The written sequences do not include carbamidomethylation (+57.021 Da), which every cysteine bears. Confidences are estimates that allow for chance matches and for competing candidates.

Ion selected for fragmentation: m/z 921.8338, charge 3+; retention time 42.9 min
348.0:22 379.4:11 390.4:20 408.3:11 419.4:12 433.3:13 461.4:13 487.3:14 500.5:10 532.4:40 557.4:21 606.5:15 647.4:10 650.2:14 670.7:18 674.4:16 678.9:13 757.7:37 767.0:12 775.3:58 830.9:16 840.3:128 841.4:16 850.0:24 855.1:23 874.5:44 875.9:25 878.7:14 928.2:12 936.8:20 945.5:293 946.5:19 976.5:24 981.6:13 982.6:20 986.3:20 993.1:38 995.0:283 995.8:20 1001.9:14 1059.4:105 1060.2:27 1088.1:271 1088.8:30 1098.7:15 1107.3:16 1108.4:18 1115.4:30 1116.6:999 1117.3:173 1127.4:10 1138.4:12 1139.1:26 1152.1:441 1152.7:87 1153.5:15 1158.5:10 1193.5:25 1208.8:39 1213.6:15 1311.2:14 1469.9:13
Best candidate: AEFLAGGEVPIPLITNNQ[+0.9840]FTVEFKK (confidence 30%); AEFLAGGEVPIPLITNN[+0.9840]QFTVEFKK (confidence 30%); AEFLAGGEVPIPLITN[+0.9840]NQFTVEFKK (confidence 25%)
Neutral mass: 2762.480 Da
Peaks accounted for (best match):
* 348.0 = b3
* 532.4 = b5
* 775.3 = b8
* 840.3 = y14²⁺
* 874.5 = b9
* 945.5 = y16²⁺
* 995.0 = y17²⁺
* 1059.4 = y18²⁺
* 1088.1 = y19²⁺
* 1116.6 = y20²⁺
* 1152.1 = y21²⁺
* 1208.8 = y22²⁺

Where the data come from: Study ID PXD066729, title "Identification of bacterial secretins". Sample details: organism: Myxococcus xanthus; strain: DK1622; material: cell envelope. Digestion: trypsin. Spectra were recorded on LTQ Orbitrap Elite using CID fragmentation. Expect fragment mass errors of up to 0.5 m/z.